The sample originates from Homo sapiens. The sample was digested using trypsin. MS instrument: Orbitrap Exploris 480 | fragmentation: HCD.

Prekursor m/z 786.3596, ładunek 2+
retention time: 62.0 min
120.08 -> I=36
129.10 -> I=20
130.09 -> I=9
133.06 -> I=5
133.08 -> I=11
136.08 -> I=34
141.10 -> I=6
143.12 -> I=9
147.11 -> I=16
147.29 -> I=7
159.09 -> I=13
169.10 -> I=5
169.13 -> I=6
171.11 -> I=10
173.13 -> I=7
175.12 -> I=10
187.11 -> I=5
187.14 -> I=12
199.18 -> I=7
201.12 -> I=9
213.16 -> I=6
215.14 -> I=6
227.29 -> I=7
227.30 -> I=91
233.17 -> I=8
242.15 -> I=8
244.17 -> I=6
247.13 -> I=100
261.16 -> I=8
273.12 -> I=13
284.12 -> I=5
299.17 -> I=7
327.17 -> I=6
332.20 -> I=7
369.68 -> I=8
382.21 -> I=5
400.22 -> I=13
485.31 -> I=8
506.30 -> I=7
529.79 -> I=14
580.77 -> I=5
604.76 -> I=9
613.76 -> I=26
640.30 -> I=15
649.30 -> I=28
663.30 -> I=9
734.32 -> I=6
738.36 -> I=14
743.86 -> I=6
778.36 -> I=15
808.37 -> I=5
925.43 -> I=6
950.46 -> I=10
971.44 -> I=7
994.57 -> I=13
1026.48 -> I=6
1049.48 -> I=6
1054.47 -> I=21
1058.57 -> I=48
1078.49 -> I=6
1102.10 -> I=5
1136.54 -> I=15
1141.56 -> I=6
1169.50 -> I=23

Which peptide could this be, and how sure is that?
GSQYWRFEDGVLD
Match confidence: 99%
Next best: -

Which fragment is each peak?
immonium F = 120.08, immonium Y = 136.08, immonium W = 159.09, y2 = 247.13, b3 = 273.12, b10-H2O++ = 604.76, b10++ = 613.76, b11++ = 663.30, b6 = 778.36, b7 = 925.43, y8 = 950.46, a8 = 1026.48, b8 = 1054.47, y9 = 1136.54, b9 = 1169.50

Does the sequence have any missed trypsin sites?
Yes: after R6 (1 in all).

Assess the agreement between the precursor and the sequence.
Using the theoretical m/z of 786.3599, one obtains an error of -0.4 ppm.

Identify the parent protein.
Vitronectin (VTN, P04004), residues 224 to 236.